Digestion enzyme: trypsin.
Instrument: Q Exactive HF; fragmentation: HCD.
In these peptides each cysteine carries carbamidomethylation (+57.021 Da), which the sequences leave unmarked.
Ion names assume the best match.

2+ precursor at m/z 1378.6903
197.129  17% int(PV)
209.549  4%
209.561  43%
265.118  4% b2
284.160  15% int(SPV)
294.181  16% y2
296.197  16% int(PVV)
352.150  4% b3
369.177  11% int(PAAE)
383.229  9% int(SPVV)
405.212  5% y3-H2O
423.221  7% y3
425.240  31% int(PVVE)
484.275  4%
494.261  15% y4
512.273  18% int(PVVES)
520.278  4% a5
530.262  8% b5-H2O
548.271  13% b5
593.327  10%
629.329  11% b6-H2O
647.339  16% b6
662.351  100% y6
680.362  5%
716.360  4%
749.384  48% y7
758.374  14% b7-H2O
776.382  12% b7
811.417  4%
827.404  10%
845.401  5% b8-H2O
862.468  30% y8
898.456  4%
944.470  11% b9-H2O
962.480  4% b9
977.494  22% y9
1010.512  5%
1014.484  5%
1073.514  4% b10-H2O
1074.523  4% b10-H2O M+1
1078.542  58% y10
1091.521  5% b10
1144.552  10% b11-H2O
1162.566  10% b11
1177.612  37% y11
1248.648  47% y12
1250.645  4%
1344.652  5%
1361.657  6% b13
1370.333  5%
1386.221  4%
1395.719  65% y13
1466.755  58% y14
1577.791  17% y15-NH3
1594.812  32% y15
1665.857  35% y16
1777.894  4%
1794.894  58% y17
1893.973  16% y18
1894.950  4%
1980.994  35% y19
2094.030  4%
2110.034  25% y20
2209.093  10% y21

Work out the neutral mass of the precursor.
Result 2755.366 Da; calc: (m/z − 1.00728) × 2.

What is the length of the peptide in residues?
A total of 26 residues.

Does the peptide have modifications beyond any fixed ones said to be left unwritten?
None to report.

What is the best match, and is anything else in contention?
#1 TYSPVVESVEAQAFAVTDLSPAAEFK (very strong, 99%)

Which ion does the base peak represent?
m/z 662.351 is identified as y6, representing the last 6 residues (PAAEFK), charge 1+.

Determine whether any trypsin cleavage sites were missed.
Zero.

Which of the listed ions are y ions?
y2, y3, y4, y6, y7, y8, y9, y10, y11, y12, y13, y14, y15, y16, y17, y18, y19, y20 and y21.

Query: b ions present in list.
b2, b3, b5, b6, b7, b9, b10, b11 and b13.